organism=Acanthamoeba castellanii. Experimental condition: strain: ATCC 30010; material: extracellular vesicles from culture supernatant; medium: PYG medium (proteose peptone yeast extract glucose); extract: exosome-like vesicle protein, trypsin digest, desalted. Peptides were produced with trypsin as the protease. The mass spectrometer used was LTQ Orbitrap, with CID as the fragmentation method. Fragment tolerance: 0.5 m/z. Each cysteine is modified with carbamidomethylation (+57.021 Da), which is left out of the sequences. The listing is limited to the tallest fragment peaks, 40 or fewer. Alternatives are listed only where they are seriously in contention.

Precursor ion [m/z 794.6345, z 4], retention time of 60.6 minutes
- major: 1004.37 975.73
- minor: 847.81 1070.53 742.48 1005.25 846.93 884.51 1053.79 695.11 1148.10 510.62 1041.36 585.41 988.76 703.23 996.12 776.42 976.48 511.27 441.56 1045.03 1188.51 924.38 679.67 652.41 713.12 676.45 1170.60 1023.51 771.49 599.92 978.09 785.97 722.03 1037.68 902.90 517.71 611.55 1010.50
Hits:
#1 KTPDDVDLWVGQELDEEWWPNTHIPR, probability 90%
Modified residues: none
Theoretical neutral mass: 3174.5047 Da
Precursor mass error: +1.3 ppm
Intensity explained: 55%
Backbone bonds with an ion: 6 of 25
Neutral mass: 3174.509 Da
Peptide ends: one end was not made by the enzyme
Order not shown by the fragments: K1-D7, Q12-E13, L14-R26
Assignments: b10^2 = 585.41; b13^2 = 742.48; b7 = 771.49; y13^2 = 846.93; b15-H2O^2 or b15-NH3^2 = 847.81; b8 = 884.51; y15^2 = 975.73; b17-H2O^2 = 976.48; y16^2 = 1004.37; y17^2 = 1053.79; b9 = 1070.53; y9-H2O = 1188.51